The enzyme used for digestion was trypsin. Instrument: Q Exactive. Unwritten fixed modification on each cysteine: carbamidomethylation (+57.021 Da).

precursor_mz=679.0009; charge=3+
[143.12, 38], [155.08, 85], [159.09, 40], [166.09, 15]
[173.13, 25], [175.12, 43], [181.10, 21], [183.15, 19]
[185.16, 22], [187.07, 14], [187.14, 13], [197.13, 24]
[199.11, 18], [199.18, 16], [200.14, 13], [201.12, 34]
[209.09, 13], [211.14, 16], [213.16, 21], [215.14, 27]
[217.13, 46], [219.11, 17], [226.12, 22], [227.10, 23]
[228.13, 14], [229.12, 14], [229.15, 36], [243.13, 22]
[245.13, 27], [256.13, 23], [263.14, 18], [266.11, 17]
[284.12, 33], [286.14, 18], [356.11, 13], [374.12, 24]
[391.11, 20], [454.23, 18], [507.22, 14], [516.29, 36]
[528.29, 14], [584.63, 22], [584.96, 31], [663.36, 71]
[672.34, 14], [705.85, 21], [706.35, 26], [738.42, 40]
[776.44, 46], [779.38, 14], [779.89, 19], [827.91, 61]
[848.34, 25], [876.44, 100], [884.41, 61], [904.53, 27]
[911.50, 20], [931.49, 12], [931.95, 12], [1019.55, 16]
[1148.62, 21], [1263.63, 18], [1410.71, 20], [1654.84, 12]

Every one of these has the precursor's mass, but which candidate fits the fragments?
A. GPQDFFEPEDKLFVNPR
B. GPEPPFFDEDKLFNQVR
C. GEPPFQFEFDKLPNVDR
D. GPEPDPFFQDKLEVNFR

Answer: B
Matching the b and y ions to the spectrum gives 2 for A, 16 for B, 6 for C and 7 for D.

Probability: 0.99
Annotated peaks: 155.08: b(2), 175.12: y(1), 256.13: a(3), 266.11: b(3)-H2O, 284.12: b(3), 507.22: internal PFFD, 516.29: y(4), 584.63: y(14)+++, 584.96: y(14)+++ 13C, 663.36: y(5), 705.85: y(11)++, 706.35: y(11)++ 13C, 776.44: y(6), 779.38: y(12)++, 779.89: y(12)++ 13C, 827.91: y(13)++, 876.44: y(14)++, 904.53: y(7), 931.95: y(15)-H2O++, 1019.55: y(8), 1148.62: y(9), 1263.63: y(10), 1410.71: y(11), 1654.84: y(13)